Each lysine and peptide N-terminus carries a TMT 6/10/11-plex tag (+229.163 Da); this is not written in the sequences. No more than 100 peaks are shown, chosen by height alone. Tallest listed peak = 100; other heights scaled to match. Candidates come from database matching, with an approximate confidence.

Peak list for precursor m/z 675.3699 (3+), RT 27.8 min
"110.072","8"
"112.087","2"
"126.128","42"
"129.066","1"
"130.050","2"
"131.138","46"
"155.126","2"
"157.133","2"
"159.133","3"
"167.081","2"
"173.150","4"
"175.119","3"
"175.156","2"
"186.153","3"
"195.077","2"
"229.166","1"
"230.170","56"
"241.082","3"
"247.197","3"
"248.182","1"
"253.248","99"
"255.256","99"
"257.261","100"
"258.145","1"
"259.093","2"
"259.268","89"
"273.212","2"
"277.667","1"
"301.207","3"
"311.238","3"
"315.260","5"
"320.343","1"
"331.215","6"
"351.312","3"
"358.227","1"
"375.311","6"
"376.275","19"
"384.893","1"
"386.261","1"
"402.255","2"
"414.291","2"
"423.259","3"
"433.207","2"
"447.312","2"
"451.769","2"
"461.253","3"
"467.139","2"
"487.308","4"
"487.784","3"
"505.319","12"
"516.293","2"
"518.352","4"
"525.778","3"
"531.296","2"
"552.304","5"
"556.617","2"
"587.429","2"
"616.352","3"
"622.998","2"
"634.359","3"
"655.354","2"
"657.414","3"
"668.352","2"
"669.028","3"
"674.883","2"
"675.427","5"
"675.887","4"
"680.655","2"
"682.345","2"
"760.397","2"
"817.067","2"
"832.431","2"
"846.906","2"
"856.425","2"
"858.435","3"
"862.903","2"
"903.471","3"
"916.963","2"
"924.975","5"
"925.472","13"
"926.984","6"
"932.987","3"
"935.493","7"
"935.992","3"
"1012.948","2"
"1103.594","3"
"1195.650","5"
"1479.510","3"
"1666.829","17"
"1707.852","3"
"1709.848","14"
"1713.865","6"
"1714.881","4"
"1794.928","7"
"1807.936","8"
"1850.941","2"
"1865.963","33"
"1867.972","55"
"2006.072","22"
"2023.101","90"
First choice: KEEEEMEREK
Reliability: 90%
Modified residues: only the fixed ones; Calculated mass: 2023.0864 Da; Matched intensity: 20%; Protein match: Cupin type-1 domain-containing protein (KIW84_024656, A0A9D5BCZ9); Protein positions: 729-738; Taxon: Pisum sativum; Measured neutral mass: 2023.088 Da; Stretches of unproven order: M6-E7
Interpreted peaks:
- y_1, 376.275
- y_2, 505.319
- y_3++, 331.215
- y_5++, 461.253
- y_6++, 525.778
- b_1, 587.429
- b_3++, 423.259
- b_4++, 487.784
- b_5, 1103.594
- b_5++, 552.304
- b_7++, 682.345
- b_8++, 760.397
- y_2-H2O, 487.308
- immonium R-NH3, 112.087
- intact tag, 230.170
- reporter ion, 126.128
- reporter ion, 131.138

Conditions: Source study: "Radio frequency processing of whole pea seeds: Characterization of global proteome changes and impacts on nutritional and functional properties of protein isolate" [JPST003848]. Sample: Lathyrus oleraceus subsp. oleraceus. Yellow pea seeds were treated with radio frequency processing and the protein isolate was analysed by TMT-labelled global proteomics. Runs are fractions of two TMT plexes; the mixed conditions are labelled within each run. Sample conditions: material: seed protein isolate. Protease: trypsin. What were the spectra measured on? Q Exactive.